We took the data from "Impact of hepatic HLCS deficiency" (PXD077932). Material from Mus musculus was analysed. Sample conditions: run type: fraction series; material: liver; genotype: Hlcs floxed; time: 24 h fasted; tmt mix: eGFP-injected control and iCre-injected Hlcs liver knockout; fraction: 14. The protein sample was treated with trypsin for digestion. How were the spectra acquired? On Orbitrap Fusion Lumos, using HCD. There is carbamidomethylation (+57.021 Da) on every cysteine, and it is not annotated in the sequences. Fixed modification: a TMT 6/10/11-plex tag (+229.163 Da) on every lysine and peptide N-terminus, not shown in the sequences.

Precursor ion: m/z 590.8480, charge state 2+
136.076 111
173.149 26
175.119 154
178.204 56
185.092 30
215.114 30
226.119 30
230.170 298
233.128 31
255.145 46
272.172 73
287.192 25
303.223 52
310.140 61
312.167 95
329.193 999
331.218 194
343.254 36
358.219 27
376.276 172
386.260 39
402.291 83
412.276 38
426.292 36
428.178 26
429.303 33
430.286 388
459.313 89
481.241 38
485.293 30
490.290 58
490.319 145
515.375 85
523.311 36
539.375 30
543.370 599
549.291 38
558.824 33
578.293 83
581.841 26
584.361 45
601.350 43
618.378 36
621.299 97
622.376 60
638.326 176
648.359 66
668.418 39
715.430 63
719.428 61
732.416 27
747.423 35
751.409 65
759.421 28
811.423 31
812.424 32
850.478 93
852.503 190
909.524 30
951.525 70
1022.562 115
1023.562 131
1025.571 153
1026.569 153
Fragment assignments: 175.12: y1 +R; 272.17: y2 +P; 329.19: y3 +G; 638.33: y6 +PPD; 751.41: y7 +L; 850.48: y8 +V; 331.22: b1 +T; 430.29: b2 +V; 543.37: b3 +L; 852.50: b6 +PPD; 909.52: b7 +G; 255.15: y2-NH3; 312.17: y3-NH3; 621.30: y6-NH3; 412.28: b2-H2O; 303.22: a1; 402.29: a2; 515.38: a3; 581.84: precursor-H2O++; 310.14: internal PPD; 230.17: intact tag
Top hit: TVLPPDGPR
Match confidence: 99%
Modifications: only the fixed ones; Formula: C50[13C]4H90N13[15N]O15; Calculated mass: 1179.6815 Da; Error: -0.0 ppm; Intensity explained: 61%; Cleavages seen: 6 of 8; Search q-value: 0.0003; Neutral mass: 1179.681 Da; Residues the ladder does not order: P4-D6